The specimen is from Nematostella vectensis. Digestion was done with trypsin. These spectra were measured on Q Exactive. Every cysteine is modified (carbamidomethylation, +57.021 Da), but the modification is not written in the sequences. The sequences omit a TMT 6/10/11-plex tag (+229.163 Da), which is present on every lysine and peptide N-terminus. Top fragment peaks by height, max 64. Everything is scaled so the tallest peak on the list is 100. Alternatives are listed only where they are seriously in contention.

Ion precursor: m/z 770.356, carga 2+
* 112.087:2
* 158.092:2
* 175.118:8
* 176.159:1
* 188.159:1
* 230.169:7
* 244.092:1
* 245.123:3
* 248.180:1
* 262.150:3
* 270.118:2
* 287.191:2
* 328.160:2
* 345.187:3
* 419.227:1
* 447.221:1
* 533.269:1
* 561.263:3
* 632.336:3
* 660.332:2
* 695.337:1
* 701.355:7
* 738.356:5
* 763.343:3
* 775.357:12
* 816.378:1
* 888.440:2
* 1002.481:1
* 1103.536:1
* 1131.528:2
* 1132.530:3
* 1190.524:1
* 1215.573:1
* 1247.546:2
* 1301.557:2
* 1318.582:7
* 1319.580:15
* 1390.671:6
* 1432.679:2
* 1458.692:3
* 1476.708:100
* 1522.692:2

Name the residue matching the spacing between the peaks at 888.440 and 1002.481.
Gap of 114.041 observed, consistent with residue mass 114.043 for asparagine (N).

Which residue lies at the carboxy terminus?
Residue: arginine (R).

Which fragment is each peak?
y1 = 175.12 | y2 = 262.15 | b1 = 287.19 | b2 = 447.22 | b3 = 561.26 | b4 = 660.33 | b5 = 775.36 | b6 = 888.44 | b7 = 1002.48 | b8 = 1131.53 | y1-NH3 = 158.09 | y2-NH3 = 245.12 | y3-CH4SO = 345.19 | y6-CH4SO = 701.36 | y7-CH4SO = 816.38 | a2 = 419.23 | a3 = 533.27 | a4 = 632.34 | a8 = 1103.54 | prec-CH4SO^2 = 738.36 | immonium R-NH3 = 112.09 | tag ion = 230.17

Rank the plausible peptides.
GCNVDINEM[+15.9949]SR (confidence 99%)

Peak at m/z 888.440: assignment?
You are looking at b6 at m/z 888.440, which corresponds to the first 6 residues (GCNVDI), charge 1+.

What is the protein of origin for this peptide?
Coronin (NEMVEDRAFT_v1g12130, A7SAI2), residues 321 to 331.

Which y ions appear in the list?
y1 and y2.